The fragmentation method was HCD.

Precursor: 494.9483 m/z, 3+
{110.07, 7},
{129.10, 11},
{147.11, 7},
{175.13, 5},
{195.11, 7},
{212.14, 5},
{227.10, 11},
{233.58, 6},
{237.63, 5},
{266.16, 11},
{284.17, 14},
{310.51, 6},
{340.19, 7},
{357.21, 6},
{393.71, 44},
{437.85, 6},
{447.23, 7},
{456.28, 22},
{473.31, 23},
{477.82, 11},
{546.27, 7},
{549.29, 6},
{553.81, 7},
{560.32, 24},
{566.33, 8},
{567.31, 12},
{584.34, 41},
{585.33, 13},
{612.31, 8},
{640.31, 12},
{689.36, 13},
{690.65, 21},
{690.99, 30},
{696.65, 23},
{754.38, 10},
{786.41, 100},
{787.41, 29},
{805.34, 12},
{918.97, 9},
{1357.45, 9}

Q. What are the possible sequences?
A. KVEVQLPELYHK
Match confidence: very high
Also possible: none

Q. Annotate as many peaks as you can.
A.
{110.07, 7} imm. H,
{129.10, 11} y1-H2O,
{147.11, 7} y1,
{175.13, 5} n/a,
{195.11, 7} n/a,
{212.14, 5} n/a,
{227.10, 11} int PE,
{233.58, 6} n/a,
{237.63, 5} n/a,
{266.16, 11} y2-H2O,
{284.17, 14} y2,
{310.51, 6} n/a,
{340.19, 7} b3-NH3,
{357.21, 6} b3,
{393.71, 44} y6^2,
{437.85, 6} n/a,
{447.23, 7} y3,
{456.28, 22} b4,
{473.31, 23} n/a,
{477.82, 11} n/a,
{546.27, 7} n/a,
{549.29, 6} n/a,
{553.81, 7} n/a,
{560.32, 24} y4,
{566.33, 8} b5-H2O,
{567.31, 12} b5-NH3,
{584.34, 41} b5,
{585.33, 13} n/a,
{612.31, 8} n/a,
{640.31, 12} n/a,
{689.36, 13} y5,
{690.65, 21} n/a,
{690.99, 30} n/a,
{696.65, 23} n/a,
{754.38, 10} n/a,
{786.41, 100} y6,
{787.41, 29} n/a,
{805.34, 12} n/a,
{918.97, 9} n/a,
{1357.45, 9} n/a

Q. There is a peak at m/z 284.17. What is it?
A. It is y2 at m/z 284.17: the last 2 residues (HK), charge 1+.

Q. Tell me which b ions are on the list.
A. b3, b4 and b5.

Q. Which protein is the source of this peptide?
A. Voltage-gated potassium channel subunit beta-1 (KCNAB1, Q14722), residues 276 to 287.

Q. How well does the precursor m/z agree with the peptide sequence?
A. The m/z calculates to 494.9487, so the error is -0.8 ppm.